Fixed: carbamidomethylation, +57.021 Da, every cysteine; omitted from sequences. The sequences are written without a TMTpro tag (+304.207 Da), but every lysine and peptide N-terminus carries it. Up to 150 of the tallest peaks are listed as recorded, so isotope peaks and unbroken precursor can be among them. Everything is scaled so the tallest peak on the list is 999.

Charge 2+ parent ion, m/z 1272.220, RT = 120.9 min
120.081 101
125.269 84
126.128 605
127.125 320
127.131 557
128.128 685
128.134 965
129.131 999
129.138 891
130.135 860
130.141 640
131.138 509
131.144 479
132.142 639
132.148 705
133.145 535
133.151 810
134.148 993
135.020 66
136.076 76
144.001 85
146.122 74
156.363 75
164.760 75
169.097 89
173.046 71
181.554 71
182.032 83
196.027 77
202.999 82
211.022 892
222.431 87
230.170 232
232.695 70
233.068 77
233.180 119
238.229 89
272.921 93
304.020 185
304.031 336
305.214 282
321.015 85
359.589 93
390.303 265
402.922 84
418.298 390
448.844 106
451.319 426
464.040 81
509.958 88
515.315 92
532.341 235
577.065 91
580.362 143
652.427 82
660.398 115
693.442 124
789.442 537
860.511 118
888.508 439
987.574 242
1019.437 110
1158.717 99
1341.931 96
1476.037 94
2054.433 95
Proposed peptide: LNAGEVVIGDGGFVFALEK (99%)
PTMs: only the fixed ones
Theoretical neutral mass: 2542.4292 Da
Cleavages seen: 9 of 18
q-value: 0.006
Order not fixed by the main ion series: A3-G4, I8-A16
Peak assignments:
120.081 immonium F
126.128 tag reporter
127.125 tag reporter
127.131 tag reporter
128.128 tag reporter
128.134 tag reporter
129.131 tag reporter
129.138 tag reporter
130.135 tag reporter
130.141 tag reporter
131.138 tag reporter
131.144 tag reporter
132.142 tag reporter
132.148 tag reporter
133.145 tag reporter
133.151 tag reporter
134.148 tag reporter
305.214 tag ion
390.303 a1
418.298 b1
451.319 y1
515.315 b2-17
532.341 b2
580.362 y2
660.398 b4
693.442 y3
789.442 b5
860.511 a6
888.508 b6
987.574 b7

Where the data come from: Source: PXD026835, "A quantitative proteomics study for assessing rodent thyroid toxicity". The sample comes from Rattus norvegicus. Male Wistar rats were fed the direct thyroid toxicant propylthiouracil or the indirect toxicant phenytoin at two doses for 2 or 4 weeks, or 4 weeks plus 2 weeks recovery, with vehicle-diet controls, to study thyroid toxicity by multi-omics. Liver and thyroid proteomes were measured in TMTpro 16-plex mixes, each combining treatment groups, controls and a pooled reference. The runs here are the two fractions of one liver TMT mix. Sample details: strain: Wistar (RjHan:WI), male; material: liver; fraction: 1. The proteins were cleaved with trypsin. Mass spectrometer: Q Exactive HF. Fragmentation method: HCD.